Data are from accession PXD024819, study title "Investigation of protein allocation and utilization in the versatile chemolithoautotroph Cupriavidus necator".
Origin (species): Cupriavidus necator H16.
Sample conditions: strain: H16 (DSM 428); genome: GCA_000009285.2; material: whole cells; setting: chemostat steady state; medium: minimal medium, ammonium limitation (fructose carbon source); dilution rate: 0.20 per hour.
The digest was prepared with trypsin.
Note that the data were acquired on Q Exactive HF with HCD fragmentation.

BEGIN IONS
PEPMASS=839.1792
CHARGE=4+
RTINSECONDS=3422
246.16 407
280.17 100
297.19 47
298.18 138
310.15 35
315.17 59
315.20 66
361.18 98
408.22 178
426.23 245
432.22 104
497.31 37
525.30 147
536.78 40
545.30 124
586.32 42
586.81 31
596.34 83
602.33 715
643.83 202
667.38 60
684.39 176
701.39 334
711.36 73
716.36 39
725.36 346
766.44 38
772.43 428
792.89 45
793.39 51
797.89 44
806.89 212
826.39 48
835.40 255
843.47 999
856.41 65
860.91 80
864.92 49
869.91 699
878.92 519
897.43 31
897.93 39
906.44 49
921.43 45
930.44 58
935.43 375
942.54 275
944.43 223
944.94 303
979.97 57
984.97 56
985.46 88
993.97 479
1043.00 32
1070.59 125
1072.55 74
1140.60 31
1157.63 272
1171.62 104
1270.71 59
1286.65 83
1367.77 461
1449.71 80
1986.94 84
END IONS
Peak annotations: 246.16 is y2; 361.18 is y3; 432.22 is y4; 545.30 is y5; 602.33 is y6; 701.39 is y7; 772.43 is y8; 843.47 is y9; 942.54 is y10; 1070.59 is y11; 1157.63 is y12; 1270.71 is y13; 1367.77 is y14; 684.39 is y14²⁺; 310.15 is b3; 1072.55 is b10; 536.78 is b10²⁺; 1171.62 is b11; 586.32 is b11²⁺; 1286.65 is b12; 643.83 is b12²⁺; 1449.71 is b13; 725.36 is b13²⁺; 806.89 is b14²⁺; 835.40 is b15²⁺; 878.92 is b16²⁺; 944.43 is b17²⁺; 1986.94 is b18; 993.97 is b18²⁺; 1140.60 is y12-NH3; 716.36 is b13-H2O²⁺; 797.89 is b14-H2O²⁺; 826.39 is b15-H2O²⁺; 869.91 is b16-H2O²⁺; 935.43 is b17-H2O²⁺; 984.97 is b18-H2O²⁺; 985.46 is b18-NH3²⁺; 280.17 is internal PIS-H2O; 298.18 is internal PIS; 315.17 is internal SQV; 426.23 is internal PISQ; 525.30 is internal PISQV; 596.34 is internal PISQVA; 944.94 is b17²⁺ M+1
Call: AHTGLLDHVQVDYYGSMVPISQVAAVGLADAR
Match confidence: near certain, 99%
PTMs: none
Monoisotopic mass: 3352.6874 Da
Error: +0.1 ppm
Backbone bonds with an ion: 22 of 31
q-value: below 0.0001
Protein: Ribosome-recycling factor (frr, Q0KA19)
Observed mass: 3352.688 Da
Order not shown by the fragments: A1-T3, G4-Q10, A31-R32